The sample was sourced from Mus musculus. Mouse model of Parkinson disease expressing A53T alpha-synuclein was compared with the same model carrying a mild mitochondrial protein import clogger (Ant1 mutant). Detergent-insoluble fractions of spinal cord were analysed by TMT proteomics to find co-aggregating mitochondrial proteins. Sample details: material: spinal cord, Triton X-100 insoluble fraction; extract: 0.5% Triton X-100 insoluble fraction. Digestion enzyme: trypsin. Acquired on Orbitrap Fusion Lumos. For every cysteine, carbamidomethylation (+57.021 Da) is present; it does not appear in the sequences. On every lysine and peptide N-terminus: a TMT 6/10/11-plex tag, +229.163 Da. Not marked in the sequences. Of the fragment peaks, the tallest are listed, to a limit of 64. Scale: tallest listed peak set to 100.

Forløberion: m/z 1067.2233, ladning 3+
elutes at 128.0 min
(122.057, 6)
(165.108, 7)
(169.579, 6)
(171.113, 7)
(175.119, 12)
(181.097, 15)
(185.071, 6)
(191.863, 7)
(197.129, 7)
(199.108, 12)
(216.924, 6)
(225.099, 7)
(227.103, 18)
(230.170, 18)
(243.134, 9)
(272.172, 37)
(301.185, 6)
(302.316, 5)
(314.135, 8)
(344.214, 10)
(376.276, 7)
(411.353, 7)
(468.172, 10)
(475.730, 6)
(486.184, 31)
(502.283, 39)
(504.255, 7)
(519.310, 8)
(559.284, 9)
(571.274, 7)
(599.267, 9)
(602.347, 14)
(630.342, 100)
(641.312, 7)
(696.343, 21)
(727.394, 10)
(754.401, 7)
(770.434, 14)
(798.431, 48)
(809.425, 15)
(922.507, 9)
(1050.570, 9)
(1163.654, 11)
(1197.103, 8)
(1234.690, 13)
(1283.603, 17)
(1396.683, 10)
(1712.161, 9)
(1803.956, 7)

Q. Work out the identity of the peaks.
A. 630.34 -> b4; 798.43 -> b6; 502.28 -> b3; 272.17 -> y2; 486.18 -> int PESGD; 696.34 -> y6; 230.17 -> tag ion; 227.10 -> int PE; 1283.60 -> b11; 181.10 -> int PT-H2O; 809.43 -> y7; 602.35 -> a4; 770.43 -> a6; 1234.69 -> y11; 175.12 -> y1; 199.11 -> int PT; 1163.65 -> y10; 344.21 -> b1; 1396.68 -> b12; 727.39 -> b5; 1050.57 -> y9; 922.51 -> y8; 243.13 -> int IE; 599.27 -> int PESGDL; 559.28 -> y5; 314.14 -> int PES; 1803.96 -> y16; 225.10 -> int HS; 641.31 -> int PTIEEA; 171.11 -> int PT-CO

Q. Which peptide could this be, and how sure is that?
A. NSAQPAPESGDLPTIEEALQIIHSAEPR
ID confidence: very strong
Could also be: none

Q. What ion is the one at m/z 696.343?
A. m/z: 696.343 | Ion: y6 | Description: the last 6 residues (HSAEPR), charge 1+

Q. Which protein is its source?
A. Calmodulin-regulated spectrin-associated protein 3 (Camsap3, Q80VC9), residues 447 to 474.